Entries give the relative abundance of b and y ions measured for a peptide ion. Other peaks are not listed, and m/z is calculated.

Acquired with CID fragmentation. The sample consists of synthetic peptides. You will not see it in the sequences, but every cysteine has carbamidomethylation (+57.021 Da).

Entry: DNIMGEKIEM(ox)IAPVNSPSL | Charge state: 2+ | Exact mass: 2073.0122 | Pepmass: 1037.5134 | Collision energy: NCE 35
Ion m/z,Int.,label
316.187,60,y3+
403.219,30,y4+
517.262,40,y5+
660.266,10,b6+
713.383,909,y7+
729.852,10,b13++
779.386,10,b14++
784.420,749,y8+
788.361,10,b7+
800.916,20,y15++
866.436,10,y16++
879.924,60,b16++
897.504,60,y9+
901.445,70,b8+
922.978,20,y17++
928.450,20,b17++
971.966,170,b18++
980.000,140,y18++
1173.582,50,y11+
1177.523,60,b10+
1286.666,20,y12+
1290.607,649,b11+
1361.644,999,b12+
1414.761,30,y13+
1557.765,160,b14+
1600.825,20,y15+
1671.808,90,b15+
1758.840,100,b16+

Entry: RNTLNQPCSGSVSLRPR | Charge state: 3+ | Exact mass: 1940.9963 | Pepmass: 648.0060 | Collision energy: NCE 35
Ion m/z,Int.,label
214.640,30,y3++
243.145,61,b4++
271.151,61,b2+
272.172,197,y2+
300.167,45,b5++
314.698,61,y5++
364.196,61,b6++
372.199,91,b3+
407.748,45,y7++
412.722,76,b7++
428.273,76,y3+
436.259,76,y8++
479.775,166,y9++
485.283,227,b4+
492.738,76,b8++
536.254,61,b9++
541.357,121,y4+
559.790,76,y10++
564.764,76,b10++
599.326,636,b5+
608.280,575,b11++
628.389,469,y5+
657.815,45,b12++
672.346,91,y12++
701.331,30,b13++
727.385,999,b6+
729.368,166,y13++
757.873,61,b14++
785.910,212,y14++
814.489,91,y7+
824.437,76,b7+
836.433,636,y15++
871.511,272,y8+
884.450,318,b16++
893.455,923,y16++
958.543,136,y9+
984.468,61,b8+
1071.500,30,b9+
1118.573,15,y10+
1128.521,45,b10+
1215.626,91,y11+

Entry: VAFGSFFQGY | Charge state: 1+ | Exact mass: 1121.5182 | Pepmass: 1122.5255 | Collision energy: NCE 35
Ion m/z,Int.,label
367.161,40,y3+
375.203,30,b4+
462.235,30,b5+
514.230,120,y4+
609.303,230,b6+
661.298,120,y5+
748.330,50,y6+
756.372,380,b7+
805.352,170,y7+
884.430,939,b8+
941.452,609,b9+
952.420,999,y8+
1023.457,20,y9+

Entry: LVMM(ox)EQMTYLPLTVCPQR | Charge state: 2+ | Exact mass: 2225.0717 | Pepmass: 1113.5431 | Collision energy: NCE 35
Ion m/z,Int.,label
400.230,40,y3+
560.261,180,y4+
620.278,30,b5+
659.329,40,y5+
748.337,30,b6+
760.377,130,y6+
868.429,10,y14++
873.461,30,y7+
879.377,70,b7+
970.514,999,y8+
980.425,70,b8+
1007.467,20,y16++
1057.001,20,y17++
1083.598,460,y9+
1143.488,140,b9+
1246.661,130,y10+
1256.572,450,b10+
1347.709,100,y11+
1353.625,10,b11+
1466.709,30,b12+
1478.749,30,y12+
1567.757,20,b13+
1606.808,30,y13+
1666.825,50,b14+
1826.856,30,b15+

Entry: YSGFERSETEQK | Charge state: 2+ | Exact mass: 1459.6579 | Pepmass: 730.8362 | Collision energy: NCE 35
Ion m/z,Int.,label
251.103,30,b2+
275.171,150,y2+
308.124,10,b3+
404.214,30,y3+
455.193,10,b4+
503.744,20,y8++
505.262,260,y4+
529.233,10,b9++
577.278,40,y9++
584.235,70,b5+
593.754,50,b10++
605.789,270,y10++
634.304,20,y5+
649.305,290,y11++
657.784,80,b11++
721.336,549,y6+
740.336,80,b6+
827.368,70,b7+
877.437,180,y7+
956.411,500,b8+
1006.480,90,y8+
1057.458,170,b9+
1153.548,30,y9+
1186.501,999,b10+
1210.570,60,y10+
1297.602,50,y11+
1314.560,400,b11+

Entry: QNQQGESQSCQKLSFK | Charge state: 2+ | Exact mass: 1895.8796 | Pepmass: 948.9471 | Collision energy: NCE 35
Ion m/z,Int.,label
294.181,130,y2+
371.167,110,b3+
381.213,490,y3+
494.297,390,y4+
499.226,30,b4+
556.247,50,b5+
563.290,30,y9++
606.806,60,y10++
622.392,260,y5+
671.327,90,y11++
685.290,140,b6+
699.838,220,y12++
702.302,50,b12++
750.451,300,y6+
758.844,50,b13++
763.867,100,y13++
772.322,40,b7+
802.360,579,b14++
827.896,280,y14++
875.894,480,b15++
884.918,999,y15++
900.381,130,b8+
910.482,320,y7+
987.413,30,b9+
997.514,679,y8+
1125.572,120,y9+
1147.443,40,b10+
1212.604,869,y10+
1275.502,60,b11+
1341.647,160,y11+
1398.668,629,y12+
1403.597,40,b12+
1516.681,160,b13+
1526.727,130,y13+
1603.713,90,b14+
1654.785,30,y14+

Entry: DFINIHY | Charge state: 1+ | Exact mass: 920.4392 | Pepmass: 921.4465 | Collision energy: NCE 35
Ion m/z,Int.,label
263.103,20,b2+
319.140,430,y2+
376.187,60,b3+
432.224,80,y3+
490.230,210,b4+
546.267,150,y4+
603.314,340,b5+
659.351,80,y5+
740.373,999,b6+
806.420,340,y6+

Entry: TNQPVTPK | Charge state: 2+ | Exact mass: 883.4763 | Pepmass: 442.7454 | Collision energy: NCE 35
Ion m/z,Int.,label
147.113,30,y1+
216.098,280,b2+
244.166,300,y2+
335.200,140,y6++
344.156,360,b3+
345.213,360,y3+
392.222,90,y7++
540.278,190,b5+
541.334,999,y5+
641.325,140,b6+
669.393,519,y6+
738.378,20,b7+
783.436,10,y7+

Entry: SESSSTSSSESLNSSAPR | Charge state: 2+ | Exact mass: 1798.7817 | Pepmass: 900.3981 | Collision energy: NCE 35
Ion m/z,Int.,label
272.172,289,y2+
304.114,26,b3+
343.209,250,y3+
391.146,53,b4+
430.241,197,y4+
478.178,26,b5+
517.273,592,y5+
579.226,53,b6+
631.316,946,y6+
666.258,66,b7+
705.329,26,y14++
744.400,368,y7+
748.845,131,y15++
753.290,66,b8+
792.361,302,y16++
831.432,999,y8+
840.322,39,b9+
856.882,53,y17++
960.474,394,y9+
969.364,237,b10+
1047.506,605,y10+
1056.396,92,b11+
1134.539,815,y11+
1169.480,145,b12+
1221.571,828,y12+
1283.523,197,b13+
1322.618,408,y13+
1370.555,118,b14+
1409.650,171,y14+
1457.587,131,b15+
1496.682,39,y15+
1528.625,381,b16+
1583.714,39,y16+
1625.677,66,b17+

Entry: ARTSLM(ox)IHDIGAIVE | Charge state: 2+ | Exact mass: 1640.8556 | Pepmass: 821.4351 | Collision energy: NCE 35
Ion m/z,Int.,label
463.747,20,b8++
521.261,60,b9++
529.309,10,b5+
577.803,110,b10++
601.356,30,y6+
606.314,160,b11++
641.832,999,b12++
657.342,10,y12++
676.345,40,b6+
698.374,639,b13++
707.866,20,y13++
716.383,70,y7+
747.909,549,b14++
785.917,20,y14++
789.429,320,b7+
853.441,50,y8+
926.488,100,b8+
966.525,20,y9+
1041.515,90,b9+
1154.599,100,b10+
1211.620,10,b11+
1282.657,40,b12+
1395.741,10,b13+

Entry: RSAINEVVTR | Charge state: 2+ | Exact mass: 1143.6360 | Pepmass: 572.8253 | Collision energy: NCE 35
Ion m/z,Int.,label
175.119,290,y1+
244.140,80,b2+
271.656,20,b5++
276.167,50,y2+
315.178,50,b3+
336.177,70,b6++
359.198,130,y6++
375.235,70,y3+
385.711,90,b7++
415.740,80,y7++
428.262,160,b4+
435.246,30,b8++
451.259,50,y8++
474.303,999,y4+
485.769,120,b9++
494.775,70,y9++
542.305,599,b5+
603.346,90,y5+
671.347,999,b6+
717.389,170,y6+
770.416,450,b7+
830.473,90,y7+
869.484,569,b8+
901.510,260,y8+
970.532,559,b9+
988.542,659,y9+

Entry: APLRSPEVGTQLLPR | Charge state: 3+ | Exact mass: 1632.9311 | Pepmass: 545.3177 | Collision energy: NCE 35
Ion m/z,Int.,label
175.119,50,y1+
272.172,524,y2+
313.703,75,y5++
364.227,100,y6++
376.208,125,b7++
385.256,649,y3+
392.737,75,y7++
425.743,425,b8++
438.282,50,b4+
442.272,125,y8++
454.253,175,b9++
498.340,500,y4+
504.777,350,b10++
525.314,100,b5+
555.319,50,y10++
568.807,599,b11++
625.349,849,b12++
626.398,350,y5+
681.891,999,b13++
727.446,100,y6+
730.417,25,b14++
733.428,75,y13++
751.410,200,b7+
781.954,25,y14++
784.468,200,y7+
850.478,300,b8+
883.536,50,y8+
907.500,100,b9+
1008.547,50,b10+

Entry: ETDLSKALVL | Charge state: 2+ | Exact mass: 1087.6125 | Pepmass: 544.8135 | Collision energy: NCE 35
Ion m/z,Int.,label
231.098,400,b2+
344.254,40,y3+
346.124,30,b3+
415.292,110,y4+
429.768,50,y8++
459.209,110,b4+
479.266,999,b9++
480.292,200,y9++
630.419,420,y6+
674.336,40,b6+
743.503,80,y7+
745.373,30,b7+
858.529,589,y8+
957.525,500,b9+

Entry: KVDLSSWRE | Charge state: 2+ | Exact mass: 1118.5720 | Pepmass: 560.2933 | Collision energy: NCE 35
Ion m/z,Int.,label
228.171,50,b2+
304.162,20,y2+
315.676,20,b6++
343.198,140,b3+
456.282,70,b4+
486.767,130,b8++
490.241,60,y3+
496.246,170,y8++
543.314,80,b5+
577.273,200,y4+
630.346,20,b6+
664.305,509,y5+
777.389,490,y6+
816.425,20,b7+
892.416,999,y7+
972.526,20,b8+
991.484,569,y8+